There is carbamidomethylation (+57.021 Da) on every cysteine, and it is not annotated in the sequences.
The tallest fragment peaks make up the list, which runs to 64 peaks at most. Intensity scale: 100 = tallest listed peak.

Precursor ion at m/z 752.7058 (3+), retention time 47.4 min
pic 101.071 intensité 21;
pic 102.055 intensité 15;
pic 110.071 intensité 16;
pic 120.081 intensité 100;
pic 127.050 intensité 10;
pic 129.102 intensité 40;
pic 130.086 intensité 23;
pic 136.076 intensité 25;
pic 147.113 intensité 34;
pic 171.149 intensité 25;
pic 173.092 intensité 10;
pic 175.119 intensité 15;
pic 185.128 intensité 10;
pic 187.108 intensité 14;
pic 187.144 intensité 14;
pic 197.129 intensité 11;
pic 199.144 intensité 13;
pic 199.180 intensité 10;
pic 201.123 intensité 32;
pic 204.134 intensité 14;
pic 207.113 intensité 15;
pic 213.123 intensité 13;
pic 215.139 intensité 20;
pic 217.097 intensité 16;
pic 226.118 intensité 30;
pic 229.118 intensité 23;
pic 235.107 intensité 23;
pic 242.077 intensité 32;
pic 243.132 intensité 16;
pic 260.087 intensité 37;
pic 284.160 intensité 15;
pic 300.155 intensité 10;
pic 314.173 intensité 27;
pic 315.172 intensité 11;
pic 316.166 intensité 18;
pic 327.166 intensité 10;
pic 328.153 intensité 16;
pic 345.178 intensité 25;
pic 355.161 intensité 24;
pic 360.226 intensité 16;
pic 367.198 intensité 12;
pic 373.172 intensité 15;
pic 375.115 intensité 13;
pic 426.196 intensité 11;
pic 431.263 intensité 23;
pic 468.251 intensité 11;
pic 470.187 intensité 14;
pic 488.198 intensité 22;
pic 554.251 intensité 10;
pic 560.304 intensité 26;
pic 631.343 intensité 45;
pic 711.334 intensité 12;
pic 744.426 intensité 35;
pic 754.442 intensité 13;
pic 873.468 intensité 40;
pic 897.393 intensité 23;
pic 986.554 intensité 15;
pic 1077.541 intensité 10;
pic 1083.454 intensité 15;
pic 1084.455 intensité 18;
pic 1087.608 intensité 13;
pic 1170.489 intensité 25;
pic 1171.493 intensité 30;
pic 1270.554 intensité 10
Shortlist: {"GSDIDPQEAQQTLELAEANVK": "firm, 99%"}
PTMs: none | Elemental formula: C94H154N26O38 | Theoretical neutral mass: 2255.0917 Da | Precursor error: +1.7 ppm | Matched intensity: 44% | Bonds covered: 12 of 20
Fragment assignments:
101.07  immonium Q
102.06  immonium E
127.05  b2-H2O
129.10  y1-H2O
130.09  y1-NH3
147.11  y1
242.08  b3-H2O
260.09  b3
314.17  internal ELA
345.18  a4
355.16  b4-H2O
360.23  y3
373.17  b4
426.20  internal PQEA
431.26  y4
470.19  b5-H2O
488.20  b5
560.30  y5
631.34  y6
744.43  y7
873.47  y8
986.55  y9
1087.61  y10
1270.55  b12
Probably co-isolated: FSVSGEGEGDATYGK [z=2] - y2 204.13, b2 235.11, y3 367.20, y7 711.33, y9 897.39, y11 1083.45, y12 1170.49

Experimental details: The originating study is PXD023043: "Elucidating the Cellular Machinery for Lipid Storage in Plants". Sample origin: Nicotiana benthamiana. The study searches for proteins that interact with lipid droplet biogenesis factors in plants. GFP-tagged Arabidopsis LDIP and SEIPIN1 (with or without co-expressed LEC2) or free GFP were transiently expressed in Nicotiana benthamiana leaves and captured on GFP-Trap beads, and co-purified proteins were identified by mass spectrometry. Leaf lysate GFP-Trap affinity capture, SDS elution, stacking-gel concentration, reduction/alkylation, in-gel trypsin digestion; nanoLC (EASY-nLC 1000, PepMap C18) MS/MS on Q Exactive. Recorded for this sample: material: leaf GFP affinity capture eluate; extract: GFP-Trap pull-down, in-gel trypsin digest. Digest: trypsin. These spectra were measured on Q Exactive.